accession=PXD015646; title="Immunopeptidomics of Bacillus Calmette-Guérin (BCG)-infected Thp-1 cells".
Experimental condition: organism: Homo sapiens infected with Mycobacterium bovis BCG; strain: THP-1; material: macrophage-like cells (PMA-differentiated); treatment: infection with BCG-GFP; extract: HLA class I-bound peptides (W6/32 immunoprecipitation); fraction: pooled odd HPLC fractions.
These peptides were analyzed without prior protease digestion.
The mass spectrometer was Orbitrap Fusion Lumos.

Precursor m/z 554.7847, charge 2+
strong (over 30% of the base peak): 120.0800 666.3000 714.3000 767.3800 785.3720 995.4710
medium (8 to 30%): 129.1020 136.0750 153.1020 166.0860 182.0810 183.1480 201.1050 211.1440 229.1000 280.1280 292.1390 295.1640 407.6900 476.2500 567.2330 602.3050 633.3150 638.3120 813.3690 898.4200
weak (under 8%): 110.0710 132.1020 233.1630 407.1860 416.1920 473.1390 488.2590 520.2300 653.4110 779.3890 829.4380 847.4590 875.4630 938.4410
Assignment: IPMPGHPVNF (prob. 99%)
Modified residues: none | Molecular formula: C52H77N13O12S | Calculated mass: 1107.5535 Da | Explained intensity: 54% | Bond coverage: 6 of 9 | Protein: Ubiquitin-like modifier-activating enzyme ATG7 (ATG7, O95352) | Position in protein: 437-446 | Neutral mass: 1107.555 Da
Assigned peaks: {"166.0860": "y1", "280.1280": "y2", "476.2500": "y4", "767.3800": "y7", "898.4200": "y8", "995.4710": "y9", "211.1440": "b2", "633.3150": "b6", "829.4380": "b8", "183.1480": "a2", "201.1050": "int. PM-CO", "229.1000": "int. PM", "292.1390": "int. PGH", "488.2590": "int. PGHPV", "520.2300": "int. PMPGH", "602.3050": "int. PGHPVN", "110.0710": "imm. H", "120.0800": "imm. F"}